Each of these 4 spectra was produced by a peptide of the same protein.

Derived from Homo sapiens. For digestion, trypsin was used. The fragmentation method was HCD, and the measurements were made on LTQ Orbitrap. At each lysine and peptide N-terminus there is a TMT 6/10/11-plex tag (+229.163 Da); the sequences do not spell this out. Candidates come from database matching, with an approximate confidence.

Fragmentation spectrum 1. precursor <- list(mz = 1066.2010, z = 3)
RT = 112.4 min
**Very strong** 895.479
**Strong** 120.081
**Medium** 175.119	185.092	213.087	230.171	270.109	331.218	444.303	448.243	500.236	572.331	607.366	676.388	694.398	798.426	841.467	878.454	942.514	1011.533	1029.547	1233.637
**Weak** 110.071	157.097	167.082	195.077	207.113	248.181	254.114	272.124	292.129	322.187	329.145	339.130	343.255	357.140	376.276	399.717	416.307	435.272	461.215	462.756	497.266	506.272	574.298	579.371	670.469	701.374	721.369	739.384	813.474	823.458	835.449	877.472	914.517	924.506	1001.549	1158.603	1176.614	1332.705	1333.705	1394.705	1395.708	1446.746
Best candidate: TLYSFTSFGVNPDGSPSSLDPPEHLFR, 99%
Annotation: imm. H at 110.071, imm. F at 120.081, internal-GV at 157.097, internal-SP-H2O at 167.082, y1 at 175.119, internal-SP at 185.092, internal-PD at 213.087, intact tag at 230.171, internal-SPS-H2O at 254.114, internal-PDG at 270.109, internal-SPS at 272.124, internal-SFG at 292.129, y2 at 322.187, internal-GSPS at 329.145, b1 at 331.218, internal-PDGS at 357.140, y6^2+ at 399.717, a2 at 416.307, y3 at 435.272, b2 at 444.303, y7^2+ at 448.243, internal-PPEH at 461.215, internal-PSSLD at 500.236, y4 at 572.331, internal-PPEHL at 574.298, a3 at 579.371, b3 at 607.366, b4-H2O at 676.388, b4 at 694.398, y5 at 701.374, internal-PPEHLF at 721.369, y6 at 798.426, a5 at 813.474, b5-H2O at 823.458, b5 at 841.467, y7-H2O at 877.472, y7-NH3 at 878.454, y7 at 895.479, a6 at 914.517, b6-H2O at 924.506, b6 at 942.514, a7 at 1001.549, b7-H2O at 1011.533, b7 at 1029.547, b8-H2O at 1158.603, b8 at 1176.614, b9 at 1233.637, b10 at 1332.705, b10 13C at 1333.705, y12 at 1394.705, y12 13C at 1395.708, b11 at 1446.746

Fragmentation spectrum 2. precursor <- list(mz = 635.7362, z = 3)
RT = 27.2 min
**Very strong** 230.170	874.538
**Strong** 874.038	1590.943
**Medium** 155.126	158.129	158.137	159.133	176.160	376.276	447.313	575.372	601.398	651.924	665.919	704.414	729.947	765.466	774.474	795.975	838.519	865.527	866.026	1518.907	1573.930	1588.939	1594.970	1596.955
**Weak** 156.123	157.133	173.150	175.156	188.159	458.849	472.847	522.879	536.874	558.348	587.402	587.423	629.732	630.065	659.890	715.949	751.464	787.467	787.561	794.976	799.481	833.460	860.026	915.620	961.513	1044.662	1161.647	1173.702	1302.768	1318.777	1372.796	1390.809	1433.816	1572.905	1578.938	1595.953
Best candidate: KKQEEQAK, 99%
Annotation: intact tag at 230.170, y1 at 376.276, y2 at 447.313, b2^2+ at 472.847, b3^2+ at 536.874, y3-NH3 at 558.348, y3 at 575.372, b1 at 587.423, b4^2+ at 601.398, parent-H2O^3+ at 629.732, parent-NH3^3+ at 630.065, y7^2+ at 659.890, b5^2+ at 665.919, y4 at 704.414, b6^2+ at 729.947, b7^2+ at 765.466, y5 at 833.460, y6 at 961.513, y7 at 1318.777

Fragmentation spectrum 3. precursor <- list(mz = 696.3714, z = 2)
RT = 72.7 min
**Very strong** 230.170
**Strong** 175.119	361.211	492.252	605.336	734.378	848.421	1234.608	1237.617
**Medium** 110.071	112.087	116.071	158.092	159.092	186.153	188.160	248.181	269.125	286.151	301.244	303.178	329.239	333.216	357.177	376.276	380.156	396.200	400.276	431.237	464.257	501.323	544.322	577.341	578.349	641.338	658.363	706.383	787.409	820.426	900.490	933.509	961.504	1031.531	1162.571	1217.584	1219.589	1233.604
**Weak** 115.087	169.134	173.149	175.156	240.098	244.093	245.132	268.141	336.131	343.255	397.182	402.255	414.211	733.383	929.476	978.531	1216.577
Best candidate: MMLENLQQR, 99%
Annotation: imm. R-NH3 at 112.087, y1-NH3 at 158.092, y1 at 175.119, intact tag at 230.170, internal-EN at 244.093, internal-ML at 245.132, y2-NH3 at 286.151, y2 at 303.178, a1 at 333.216, internal-LEN at 357.177, b1 at 361.211, y3-NH3 at 414.211, y3 at 431.237, a2 at 464.257, b2 at 492.252, y4 at 544.322, a3 at 577.341, b3 at 605.336, y5-NH3 at 641.338, y5 at 658.363, a4 at 706.383, b4 at 734.378, y6 at 787.409, a5 at 820.426, b5 at 848.421, y7 at 900.490, a6 at 933.509, b6 at 961.504, y8 at 1031.531

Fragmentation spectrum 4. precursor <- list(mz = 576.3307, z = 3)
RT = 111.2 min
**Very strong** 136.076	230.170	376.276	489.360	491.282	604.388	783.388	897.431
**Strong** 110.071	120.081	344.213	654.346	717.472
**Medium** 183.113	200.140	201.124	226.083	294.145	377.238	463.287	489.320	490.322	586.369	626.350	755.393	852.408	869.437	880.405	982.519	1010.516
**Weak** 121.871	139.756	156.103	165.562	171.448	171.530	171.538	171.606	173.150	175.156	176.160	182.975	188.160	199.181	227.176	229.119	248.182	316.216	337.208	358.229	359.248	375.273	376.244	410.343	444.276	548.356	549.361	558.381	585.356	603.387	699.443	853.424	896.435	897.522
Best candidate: NFYENLIDLK, 99%
Annotation: imm. F at 120.081, imm. Y at 136.076, internal-LI-CO at 199.181, internal-ID-CO at 201.124, internal-LI at 227.176, internal-ID at 229.119, intact tag at 230.170, a1 at 316.216, b1 at 344.213, y1-NH3 at 359.248, y1 at 376.276, a2 at 463.287, y2 at 489.360, b2 at 491.282, y3 at 604.388, a3 at 626.350, b3 at 654.346, y4 at 717.472, a4 at 755.393, b4 at 783.388, a5 at 869.437, b5-NH3 at 880.405, b5 at 897.431, a6 at 982.519, b6 at 1010.516

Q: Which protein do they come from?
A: Regulator of nonsense transcripts 2 (UPF2, Q9HAU5).

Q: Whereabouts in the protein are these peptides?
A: KKQEEQAK (103-110), NFYENLIDLK (466-475), TLYSFTSFGVNPDGSPSSLDPPEHLFR (892-918), MMLENLQQR (1120-1128).

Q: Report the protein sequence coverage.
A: Residue count: 54 covered of 1272 total (4%).